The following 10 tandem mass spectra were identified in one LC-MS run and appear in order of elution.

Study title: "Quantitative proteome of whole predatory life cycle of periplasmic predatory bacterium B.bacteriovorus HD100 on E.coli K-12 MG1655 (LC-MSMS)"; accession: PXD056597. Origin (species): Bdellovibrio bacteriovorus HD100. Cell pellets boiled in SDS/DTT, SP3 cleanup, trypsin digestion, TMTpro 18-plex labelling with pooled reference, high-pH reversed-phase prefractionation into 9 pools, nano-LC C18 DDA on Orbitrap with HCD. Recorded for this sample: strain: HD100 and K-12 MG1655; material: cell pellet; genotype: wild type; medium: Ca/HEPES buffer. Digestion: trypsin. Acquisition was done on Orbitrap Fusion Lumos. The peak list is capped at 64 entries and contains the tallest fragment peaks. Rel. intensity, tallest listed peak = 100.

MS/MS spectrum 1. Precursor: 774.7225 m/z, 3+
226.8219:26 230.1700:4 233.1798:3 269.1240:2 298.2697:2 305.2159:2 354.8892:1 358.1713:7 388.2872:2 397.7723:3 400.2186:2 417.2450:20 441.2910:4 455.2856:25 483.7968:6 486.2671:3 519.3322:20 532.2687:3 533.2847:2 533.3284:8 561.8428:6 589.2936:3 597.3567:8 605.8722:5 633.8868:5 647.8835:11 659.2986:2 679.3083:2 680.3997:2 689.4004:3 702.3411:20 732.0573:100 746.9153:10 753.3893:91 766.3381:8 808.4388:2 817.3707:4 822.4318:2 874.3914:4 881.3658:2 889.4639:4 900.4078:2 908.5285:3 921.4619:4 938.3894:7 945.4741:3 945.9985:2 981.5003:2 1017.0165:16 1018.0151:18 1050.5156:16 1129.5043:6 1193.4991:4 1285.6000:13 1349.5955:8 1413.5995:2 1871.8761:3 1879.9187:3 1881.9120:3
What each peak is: y3+ +LER at 417.2450, y4+ +D at 532.2687, y5+ +M(ox) at 679.3083, y6+ +S at 766.3381, y7+ +D at 881.3658, y13+ at 1413.5995, b2++ +(tmtpro)-GK(tmtpro) at 397.7723, b3++ +D at 455.2856, b4++ +G at 483.7968, b5++ +V at 533.3284, b6++ +G at 561.8428, b7++ +A at 597.3567, b8++ +T at 647.8835, b11++ +M(ox)DS at 822.4318, y3-NH3+ at 400.2186, y6-CH4SO+ at 702.3411, y7-CH4SO+ at 817.3707, y13-CH4SO+ at 1349.5955, precursor-CH4SO+++ at 753.3893, tag ion at 305.2159
Match: (tmtpro)-GK(tmtpro)DGVGATM(ox)DSM(ox)DLER
Confidence in the match: confident, 99%
Explained intensity: 42%
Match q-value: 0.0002
Taxon: Bdellovibrio bacteriovorus
Observed mass: 2321.146 Da

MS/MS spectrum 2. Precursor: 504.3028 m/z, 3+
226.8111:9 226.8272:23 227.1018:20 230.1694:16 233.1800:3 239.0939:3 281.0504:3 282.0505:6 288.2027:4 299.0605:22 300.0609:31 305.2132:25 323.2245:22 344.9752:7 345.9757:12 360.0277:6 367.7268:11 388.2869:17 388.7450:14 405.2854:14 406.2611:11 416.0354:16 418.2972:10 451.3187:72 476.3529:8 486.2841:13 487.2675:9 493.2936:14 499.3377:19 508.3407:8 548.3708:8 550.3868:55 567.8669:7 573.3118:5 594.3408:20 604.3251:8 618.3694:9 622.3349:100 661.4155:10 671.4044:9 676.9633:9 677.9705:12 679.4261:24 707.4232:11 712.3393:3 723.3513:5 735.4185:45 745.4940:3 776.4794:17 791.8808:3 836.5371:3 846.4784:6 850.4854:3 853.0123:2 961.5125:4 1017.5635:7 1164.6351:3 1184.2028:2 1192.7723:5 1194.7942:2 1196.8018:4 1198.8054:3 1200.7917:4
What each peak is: y1+ +K(tmtpro) at 451.3187, y2+ +V at 550.3868, y3+ +E at 679.4261, y4+ +P at 776.4794, y4++ at 388.7450, b1+ +(tmtpro)-T at 406.2611, b2+ +S at 493.2936, b3+ +E at 622.3349, b4+ +L at 735.4185, b6+ +PE at 961.5125, y3-H2O+ at 661.4155, b3-H2O+ at 604.3251, a3+ at 594.3408, a4+ at 707.4232, int. PE at 227.1018, tag ion at 305.2132
Match: (tmtpro)-TSELPEVK(tmtpro)
Confidence in the match: confident, 99%
Explained intensity: 52%
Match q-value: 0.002
Taxon: Bdellovibrio bacteriovorus
Observed mass: 1509.887 Da

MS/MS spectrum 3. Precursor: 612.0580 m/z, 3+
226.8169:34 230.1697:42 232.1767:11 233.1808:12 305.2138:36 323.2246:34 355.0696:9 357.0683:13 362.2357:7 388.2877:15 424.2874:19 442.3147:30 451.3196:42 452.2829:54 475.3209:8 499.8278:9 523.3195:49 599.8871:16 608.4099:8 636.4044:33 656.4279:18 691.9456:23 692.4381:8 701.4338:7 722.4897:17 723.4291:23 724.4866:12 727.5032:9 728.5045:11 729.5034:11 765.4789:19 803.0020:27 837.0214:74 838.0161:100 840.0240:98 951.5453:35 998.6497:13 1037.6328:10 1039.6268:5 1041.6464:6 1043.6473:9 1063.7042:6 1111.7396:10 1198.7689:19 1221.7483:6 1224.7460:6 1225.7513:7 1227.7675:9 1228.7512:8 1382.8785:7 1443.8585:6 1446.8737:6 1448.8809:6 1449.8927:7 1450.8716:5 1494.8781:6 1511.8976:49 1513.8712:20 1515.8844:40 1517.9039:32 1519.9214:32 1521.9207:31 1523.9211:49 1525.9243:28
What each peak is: y1+ +K(tmtpro) at 451.3196, y2++ +K(tmtpro) at 442.3147, y3+ +D at 998.6497, y3++ at 499.8278, y4+ +I at 1111.7396, y5+ +S at 1198.7689, y5++ at 599.8871, y6++ +I at 656.4279, y7+ +A at 1382.8785, y7++ at 691.9456, b1+ +(tmtpro)-F at 452.2829, b2+ +A at 523.3195, b3+ +I at 636.4044, b4+ +S at 723.4291, b6+ +ID at 951.5453, a1+ at 424.2874, a3+ at 608.4099, tag ion at 305.2138
Match: (tmtpro)-FAISIDK(tmtpro)K(tmtpro)
Confidence in the match: confident, 99%
Explained intensity: 31%
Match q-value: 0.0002
Observed mass: 1833.152 Da

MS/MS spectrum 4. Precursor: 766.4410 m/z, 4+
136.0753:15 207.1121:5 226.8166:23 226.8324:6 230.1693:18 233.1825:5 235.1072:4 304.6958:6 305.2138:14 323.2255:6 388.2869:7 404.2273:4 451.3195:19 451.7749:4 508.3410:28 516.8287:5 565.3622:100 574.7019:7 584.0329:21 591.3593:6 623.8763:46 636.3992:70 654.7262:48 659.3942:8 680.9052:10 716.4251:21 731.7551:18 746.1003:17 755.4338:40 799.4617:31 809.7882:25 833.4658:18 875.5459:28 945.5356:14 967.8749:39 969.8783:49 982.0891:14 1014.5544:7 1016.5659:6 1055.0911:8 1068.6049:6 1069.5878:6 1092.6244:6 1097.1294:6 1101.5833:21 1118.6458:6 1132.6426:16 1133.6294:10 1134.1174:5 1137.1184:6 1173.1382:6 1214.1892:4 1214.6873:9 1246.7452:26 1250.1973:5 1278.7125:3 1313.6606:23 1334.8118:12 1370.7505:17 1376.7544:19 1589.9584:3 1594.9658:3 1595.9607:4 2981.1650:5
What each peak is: y1+ +K(tmtpro) at 451.3195, y2+ +G at 508.3410, y3+ +G at 565.3622, y4+ +A at 636.3992, y5+ +Y at 799.4617, y8+ +SGA at 1014.5544, y9+ +S at 1101.5833, y11+ +PD at 1313.6606, b2++ +(tmtpro)-FR at 304.6958, b6++ at 516.8287, b8+ +VD at 1246.7452, b8++ at 623.8763, b9++ +A at 659.3942, b10++ +K(tmtpro) at 875.5459, b10+++ at 584.0329, b12+++ +PD at 654.7262, b15++ +SSG at 1097.1294, b15+++ at 731.7551, b16++ +A at 1132.6426, b16+++ at 755.4338, b17++ +Y at 1214.1892, b17+++ at 809.7882, b18+++ +A at 833.4658, b2-NH3+ at 591.3593, b5-NH3++ at 451.7749, int. AY-CO at 207.1121, int. AY at 235.1072, int. DAK(tmtpro)P at 716.4251, immonium Y at 136.0753, tag ion at 305.2138, b17++ isotope at 1214.6873
Match: (tmtpro)-FRPLTLVDAK(tmtpro)PDSSGAYAGGK(tmtpro)
Confidence in the match: confident, 99%
Explained intensity: 66%
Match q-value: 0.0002
Taxon: Bdellovibrio bacteriovorus
Observed mass: 3061.735 Da

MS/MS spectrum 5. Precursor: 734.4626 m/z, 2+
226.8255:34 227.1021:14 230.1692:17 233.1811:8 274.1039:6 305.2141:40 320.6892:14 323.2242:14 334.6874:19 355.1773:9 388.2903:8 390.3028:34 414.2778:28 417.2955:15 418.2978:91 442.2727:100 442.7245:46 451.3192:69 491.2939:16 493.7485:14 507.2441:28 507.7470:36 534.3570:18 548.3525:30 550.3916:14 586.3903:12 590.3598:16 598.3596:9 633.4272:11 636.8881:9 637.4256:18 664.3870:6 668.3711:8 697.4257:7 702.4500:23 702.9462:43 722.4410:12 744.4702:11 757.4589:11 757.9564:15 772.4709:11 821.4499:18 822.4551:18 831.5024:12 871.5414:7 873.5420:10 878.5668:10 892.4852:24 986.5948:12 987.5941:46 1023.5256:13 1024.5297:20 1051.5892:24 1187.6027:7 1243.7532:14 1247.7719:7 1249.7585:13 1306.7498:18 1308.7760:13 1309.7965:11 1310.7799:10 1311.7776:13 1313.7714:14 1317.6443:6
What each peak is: y1+ +K(tmtpro) at 451.3192, y2+ +V at 550.3916, y3+ +S at 637.4256, y5+ +LQ at 878.5668, b1+ +(tmtpro)-W at 491.2939, b2+ +V at 590.3598, b4+ +LQ at 831.5024, tag ion at 305.2141
Match: (tmtpro)-WVLQSVK(tmtpro)
Confidence in the match: fairly confident, 90%
Explained intensity: 15%
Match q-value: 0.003
Taxon: Bdellovibrio bacteriovorus
Observed mass: 1466.911 Da
Likely co-fragmented peptide: (tmtpro)-LPAWVM(ox)K(tmtpro)/2 at m/z 734.94, with b3+ at 586.3903, y2+ at 598.3596, y3+ at 697.4257, b4+ at 772.4709, b5+ at 871.5414, y6+ at 1051.5892

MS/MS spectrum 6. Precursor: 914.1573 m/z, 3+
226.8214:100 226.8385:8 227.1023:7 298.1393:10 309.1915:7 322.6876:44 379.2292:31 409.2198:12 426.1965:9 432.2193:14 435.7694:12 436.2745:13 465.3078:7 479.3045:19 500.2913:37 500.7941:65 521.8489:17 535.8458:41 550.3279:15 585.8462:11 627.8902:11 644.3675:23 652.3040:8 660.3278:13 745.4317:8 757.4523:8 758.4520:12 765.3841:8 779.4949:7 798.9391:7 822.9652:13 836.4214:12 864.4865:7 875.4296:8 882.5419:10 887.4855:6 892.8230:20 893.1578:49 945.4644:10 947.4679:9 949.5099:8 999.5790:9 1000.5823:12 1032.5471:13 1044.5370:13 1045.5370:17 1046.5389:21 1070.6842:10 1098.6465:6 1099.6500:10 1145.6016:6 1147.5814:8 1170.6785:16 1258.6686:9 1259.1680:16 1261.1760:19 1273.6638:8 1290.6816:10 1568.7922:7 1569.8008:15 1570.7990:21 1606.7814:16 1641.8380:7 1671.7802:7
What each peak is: y3+ +AYR at 409.2198, y5+ +NE at 652.3040, y6+ +I at 765.3841, y7+ +A at 836.4214, y8+ +L at 949.5099, b3++ +(tmtpro)-K(tmtpro)GY at 479.3045, b4+ +L at 1070.6842, b4++ at 535.8458, b6++ +PS at 627.8902, b9++ +FQD at 822.9652, y9-CH4SO+ at 1032.5471, y14-CH4SO+ at 1606.7814, b10-H2O++ at 887.4855, precursor-CH4SO+++ at 892.8230, precursor-CH4SO+++ isotope at 893.1578
Match: (tmtpro)-K(tmtpro)GYLPSFQDM(ox)LAINEAYR
Confidence in the match: fairly confident, 90%
Explained intensity: 24%
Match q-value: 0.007
Taxon: Bdellovibrio bacteriovorus
Observed mass: 2739.450 Da
Likely co-fragmented peptide: (tmtpro)-TTHILEVAPEAQVVAVDIDEQR/3 at m/z 913.16, with y3+ at 432.2193, b3+ at 644.3675, y5+ at 660.3278, b4+ at 757.4523, y8+ at 945.4644, b6+ at 999.5790, y9+ at 1044.5370, b7+ at 1098.6465, y14+ at 1568.7922

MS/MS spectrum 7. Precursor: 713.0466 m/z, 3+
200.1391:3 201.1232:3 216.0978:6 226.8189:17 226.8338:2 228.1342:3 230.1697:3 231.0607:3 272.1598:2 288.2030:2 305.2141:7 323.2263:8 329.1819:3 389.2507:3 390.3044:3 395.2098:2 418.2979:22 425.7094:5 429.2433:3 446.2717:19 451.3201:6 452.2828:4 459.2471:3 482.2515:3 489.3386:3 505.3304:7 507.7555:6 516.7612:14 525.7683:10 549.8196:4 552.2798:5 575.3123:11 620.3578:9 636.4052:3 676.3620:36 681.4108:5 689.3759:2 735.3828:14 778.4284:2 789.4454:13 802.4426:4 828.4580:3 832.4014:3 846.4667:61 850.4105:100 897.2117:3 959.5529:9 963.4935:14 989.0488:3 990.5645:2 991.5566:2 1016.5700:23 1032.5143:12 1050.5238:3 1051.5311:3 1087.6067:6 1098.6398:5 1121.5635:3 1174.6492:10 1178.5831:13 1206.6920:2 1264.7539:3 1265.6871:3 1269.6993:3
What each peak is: y2+ +IR at 288.2030, y3+ +T at 389.2507, y4+ +G at 446.2717, y5+ +E at 575.3123, y6+ +T at 676.3620, y7+ +I at 789.4454, y8+ +G at 846.4667, y9+ +L at 959.5529, y10+ +G at 1016.5700, y11+ +A at 1087.6067, y12+ +S at 1174.6492, b1+ +(tmtpro)-I at 418.2979, b2+ +S at 505.3304, b3+ +D at 620.3578, b4+ +D at 735.3828, b5+ +D at 850.4105, b6+ +I at 963.4935, b7+ +S at 1050.5238, b8+ +A at 1121.5635, b9+ +G at 1178.5831, y4-NH3+ at 429.2433, y8-H2O+ at 828.4580, b5-H2O+ at 832.4014, b7-H2O+ at 1032.5143, a1+ at 390.3044, int. IS at 201.1232, int. SAG at 216.0978, int. GLG at 228.1342, int. DD at 231.0607, int. ISA at 272.1598, int. ISAG at 329.1819, tag ion at 305.2141, b7+ isotope at 1051.5311
Match: (tmtpro)-ISDDDISAGLGITEGTIR
Confidence in the match: confident, 99%
Explained intensity: 75%
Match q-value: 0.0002
Taxon: Bdellovibrio bacteriovorus
Observed mass: 2136.118 Da

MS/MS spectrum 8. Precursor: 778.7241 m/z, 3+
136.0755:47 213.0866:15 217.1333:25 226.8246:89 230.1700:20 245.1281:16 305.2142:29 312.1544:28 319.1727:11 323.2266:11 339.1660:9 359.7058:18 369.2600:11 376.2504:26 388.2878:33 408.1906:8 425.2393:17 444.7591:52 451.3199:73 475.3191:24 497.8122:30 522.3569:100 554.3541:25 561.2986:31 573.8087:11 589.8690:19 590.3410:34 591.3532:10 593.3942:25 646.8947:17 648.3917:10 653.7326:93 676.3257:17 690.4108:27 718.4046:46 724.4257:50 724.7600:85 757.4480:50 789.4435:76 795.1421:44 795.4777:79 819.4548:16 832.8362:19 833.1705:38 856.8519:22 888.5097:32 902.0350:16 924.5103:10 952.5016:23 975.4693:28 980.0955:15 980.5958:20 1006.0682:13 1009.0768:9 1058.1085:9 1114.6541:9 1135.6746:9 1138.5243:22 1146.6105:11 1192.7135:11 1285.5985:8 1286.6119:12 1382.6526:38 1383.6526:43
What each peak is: y3+ +SGR at 319.1727, y5+ +LE at 561.2986, y6+ +D at 676.3257, y9+ +GEL at 975.4693, y10+ +Y at 1138.5243, y11+ +F at 1285.5985, y12+ +P at 1382.6526, b1+ +(tmtpro)-A at 376.2504, b2+ +V at 475.3191, b3+ +D at 590.3410, b4+ +Q at 718.4046, b5+ +A at 789.4435, b6+ +Y at 952.5016, a4+ at 690.4108, a6+ at 924.5103, int. YPF at 408.1906, immonium Y at 136.0755, tag ion at 305.2142, y11+ isotope at 1286.6119, y12+ isotope at 1383.6526
Match: (tmtpro)-AVDQAYPFYGELDLESGR
Confidence in the match: confident, 99%
Explained intensity: 30%
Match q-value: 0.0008
Taxon: Bdellovibrio bacteriovorus
Observed mass: 2333.150 Da

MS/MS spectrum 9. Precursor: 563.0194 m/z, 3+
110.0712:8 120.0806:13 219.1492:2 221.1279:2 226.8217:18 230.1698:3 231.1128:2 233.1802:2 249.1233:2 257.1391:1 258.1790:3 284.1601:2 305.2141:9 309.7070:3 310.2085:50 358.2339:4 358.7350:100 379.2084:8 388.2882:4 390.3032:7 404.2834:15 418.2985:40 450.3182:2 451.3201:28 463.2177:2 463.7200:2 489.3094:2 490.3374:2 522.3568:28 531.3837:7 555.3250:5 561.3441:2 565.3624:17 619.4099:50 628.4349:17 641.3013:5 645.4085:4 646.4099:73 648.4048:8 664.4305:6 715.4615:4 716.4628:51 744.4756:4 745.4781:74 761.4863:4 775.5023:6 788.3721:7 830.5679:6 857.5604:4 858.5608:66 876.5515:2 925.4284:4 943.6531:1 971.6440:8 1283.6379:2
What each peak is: y1+ +K(tmtpro) at 451.3201, y2+ +N at 565.3624, y3+ +V at 664.4305, b1+ +(tmtpro)-I at 418.2985, b3+ +PI at 628.4349, b4+ +F at 775.5023, b5+ +T at 876.5515, a1+ at 390.3032, immonium F at 120.0806, tag ion at 305.2141
Match: (tmtpro)-IPIFTFVNK(tmtpro)
Confidence in the match: confident, 99%
Explained intensity: 18%
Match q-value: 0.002
Taxon: Bdellovibrio bacteriovorus
Observed mass: 1686.036 Da
Likely co-fragmented peptide: (tmtpro)-ILDVLIPPAK(tmtpro)/3 at m/z 563.04, with y2+ at 522.3568, b2+ at 531.3837, y3+ at 619.4099, b3+ at 646.4099, y4+ at 716.4628, b4+ at 745.4781, b5+ at 858.5608, b6+ at 971.6440

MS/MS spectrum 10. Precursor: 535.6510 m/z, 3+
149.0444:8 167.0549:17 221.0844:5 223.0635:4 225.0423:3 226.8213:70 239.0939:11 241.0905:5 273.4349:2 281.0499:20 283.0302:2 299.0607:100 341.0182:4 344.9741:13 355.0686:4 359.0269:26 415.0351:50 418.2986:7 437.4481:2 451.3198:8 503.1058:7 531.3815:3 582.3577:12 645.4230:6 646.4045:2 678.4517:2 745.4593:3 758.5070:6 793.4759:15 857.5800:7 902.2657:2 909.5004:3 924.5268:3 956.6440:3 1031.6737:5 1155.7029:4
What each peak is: y1+ +K(tmtpro) at 451.3198, y2+ +M at 582.3577, b1+ +(tmtpro)-I at 418.2986, b3+ +FL at 678.4517, b4+ +D at 793.4759, b5+ +M at 924.5268
Match: (tmtpro)-IFLDMVMK(tmtpro)
Confidence in the match: fairly confident, 90%
Explained intensity: 11%
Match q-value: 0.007
Taxon: Bdellovibrio bacteriovorus
Observed mass: 1603.931 Da